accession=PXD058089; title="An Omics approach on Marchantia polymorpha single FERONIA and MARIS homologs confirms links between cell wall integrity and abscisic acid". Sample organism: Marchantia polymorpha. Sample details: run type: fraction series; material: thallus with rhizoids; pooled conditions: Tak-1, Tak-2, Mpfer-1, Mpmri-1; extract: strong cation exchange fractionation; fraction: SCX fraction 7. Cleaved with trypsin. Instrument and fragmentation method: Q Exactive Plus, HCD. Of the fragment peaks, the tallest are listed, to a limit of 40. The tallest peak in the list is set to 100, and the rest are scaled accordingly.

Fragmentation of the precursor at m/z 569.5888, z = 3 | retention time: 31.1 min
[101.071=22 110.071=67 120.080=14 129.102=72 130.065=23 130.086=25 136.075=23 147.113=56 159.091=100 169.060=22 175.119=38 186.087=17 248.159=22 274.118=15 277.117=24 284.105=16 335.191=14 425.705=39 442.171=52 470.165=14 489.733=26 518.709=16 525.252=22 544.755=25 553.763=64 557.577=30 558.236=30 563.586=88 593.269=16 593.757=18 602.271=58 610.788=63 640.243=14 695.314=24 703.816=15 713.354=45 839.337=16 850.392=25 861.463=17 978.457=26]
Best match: QGDWNGAGAHTNYSTK (confidence 99%)
Mods: none
Error: +0.1 ppm
Matched intensity: 77%
Bond coverage: 11 of 15
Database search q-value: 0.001
Observed mass: 1705.745 Da
Cleavage: one end was not made by the enzyme
Ion assignments: a1 at 101.071 | imm H at 110.071 | y1-H2O at 129.102 | y1-NH3 at 130.086 | imm Y at 136.075 | y1 at 147.113 | y3-H2O^2 at 159.091 | b2-NH3 at 169.060 | b2 at 186.087 | y2 at 248.159 | y3 at 335.191 | y7^2 at 425.705 | b4-NH3 at 470.165 | y9^2 at 489.733 | y10^2 at 525.252 | y11-H2O^2 at 544.755 | y11^2 at 553.763 | precursor-H2O^3 at 563.586 | y12-NH3^2 at 602.271 | y12^2 at 610.788 | b6-H2O at 640.243 | y13-NH3^2 at 695.314 | y13^2 at 703.816 | y6 at 713.354 | b9-H2O at 839.337 | y7 at 850.392 | y9 at 978.457